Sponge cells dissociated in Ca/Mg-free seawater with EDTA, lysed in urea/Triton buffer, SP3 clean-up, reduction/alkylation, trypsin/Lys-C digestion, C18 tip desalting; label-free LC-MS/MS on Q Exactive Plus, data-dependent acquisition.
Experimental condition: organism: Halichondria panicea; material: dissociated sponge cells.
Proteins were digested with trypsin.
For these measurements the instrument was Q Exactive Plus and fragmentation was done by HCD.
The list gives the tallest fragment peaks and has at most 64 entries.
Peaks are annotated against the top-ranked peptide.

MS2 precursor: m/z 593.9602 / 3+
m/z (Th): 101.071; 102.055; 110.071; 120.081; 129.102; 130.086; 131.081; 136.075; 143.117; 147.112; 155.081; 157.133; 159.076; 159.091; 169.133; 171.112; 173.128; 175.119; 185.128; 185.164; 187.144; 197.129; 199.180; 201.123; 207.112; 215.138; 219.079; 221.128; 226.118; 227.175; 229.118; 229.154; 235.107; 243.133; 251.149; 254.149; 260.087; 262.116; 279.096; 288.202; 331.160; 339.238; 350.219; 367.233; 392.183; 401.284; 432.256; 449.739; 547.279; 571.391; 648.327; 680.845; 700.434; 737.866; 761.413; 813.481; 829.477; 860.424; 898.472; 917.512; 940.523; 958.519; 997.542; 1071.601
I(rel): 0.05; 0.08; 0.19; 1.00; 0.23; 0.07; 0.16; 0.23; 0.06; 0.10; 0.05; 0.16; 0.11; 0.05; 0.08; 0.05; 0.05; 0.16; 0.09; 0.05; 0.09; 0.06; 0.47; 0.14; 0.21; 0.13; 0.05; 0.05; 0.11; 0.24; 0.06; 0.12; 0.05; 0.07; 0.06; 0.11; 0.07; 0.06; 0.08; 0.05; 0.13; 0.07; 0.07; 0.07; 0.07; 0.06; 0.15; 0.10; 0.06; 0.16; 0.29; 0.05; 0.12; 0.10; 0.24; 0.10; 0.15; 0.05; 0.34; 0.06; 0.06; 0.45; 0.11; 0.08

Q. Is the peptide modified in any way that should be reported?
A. No reportable modification.

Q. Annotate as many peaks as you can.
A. 175.119 = y1 +R, 432.256 = y4 +ISG, 547.279 = y5 +D, 648.327 = y6 +T, 761.413 = y7 +I, 898.472 = y8 +H, 449.739 = y8^2, 997.542 = y9 +V, 680.845 = y12^2 +DTF, 737.866 = y13^2 +N, 159.076 = b2 +AS, 131.081 = a2, 350.219 = int. VHI, 110.071 = immonium H, 120.081 = immonium F

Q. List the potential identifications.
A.
1. ASFNDTFVHITDISGR - 0.99

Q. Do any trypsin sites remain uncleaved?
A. Zero missed sites.

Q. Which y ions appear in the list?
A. y1, y4, y5, y6, y7, y8, y9, y12 and y13.

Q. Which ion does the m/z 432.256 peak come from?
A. At m/z 432.256 the ion is y4, which denotes the last 4 residues (ISGR), charge 1+.